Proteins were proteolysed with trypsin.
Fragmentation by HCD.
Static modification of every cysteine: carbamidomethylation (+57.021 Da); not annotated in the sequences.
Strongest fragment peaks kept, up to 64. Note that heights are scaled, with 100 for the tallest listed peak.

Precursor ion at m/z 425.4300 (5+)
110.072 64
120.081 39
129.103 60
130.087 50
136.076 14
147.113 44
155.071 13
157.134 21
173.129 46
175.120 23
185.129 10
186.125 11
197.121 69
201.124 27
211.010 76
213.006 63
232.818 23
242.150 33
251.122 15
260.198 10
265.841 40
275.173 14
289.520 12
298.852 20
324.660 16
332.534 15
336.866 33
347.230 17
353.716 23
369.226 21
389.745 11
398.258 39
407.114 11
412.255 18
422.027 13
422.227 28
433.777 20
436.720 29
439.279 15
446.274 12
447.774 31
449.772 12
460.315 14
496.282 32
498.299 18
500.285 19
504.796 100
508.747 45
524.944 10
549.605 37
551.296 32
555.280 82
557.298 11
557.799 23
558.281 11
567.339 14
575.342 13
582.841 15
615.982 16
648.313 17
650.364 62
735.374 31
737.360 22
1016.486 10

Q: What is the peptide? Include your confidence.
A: RRRAPSVANVGSHCDLSLK
Reliability: high
Other contenders: nothing close

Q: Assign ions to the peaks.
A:
m/z 110.072: Imm-H
m/z 129.103: y1-H2O
m/z 130.087: y1-NH3
m/z 147.113: y1
m/z 173.129: internal LS-CO
m/z 201.124: internal LS
m/z 242.150: b6+++
m/z 260.198: y2
m/z 275.173: b7+++
m/z 298.852: b8+++
m/z 336.866: b9+++
m/z 347.230: y3
m/z 353.716: b6-H2O++
m/z 412.255: b7++
m/z 422.027: p-NH3^5
m/z 422.227: p-NH3^5 M+1
m/z 436.720: y7++
m/z 447.774: b8++
m/z 460.315: y4
m/z 496.282: b9-NH3++
m/z 504.796: b9++
m/z 508.747: y9++
m/z 555.280: b15+++
m/z 558.281: y10++
m/z 575.342: y5
m/z 582.841: b11++
m/z 735.374: y6
m/z 1016.486: y9

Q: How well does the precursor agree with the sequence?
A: The error is -2.0 ppm, given a calculated m/z of 425.4308.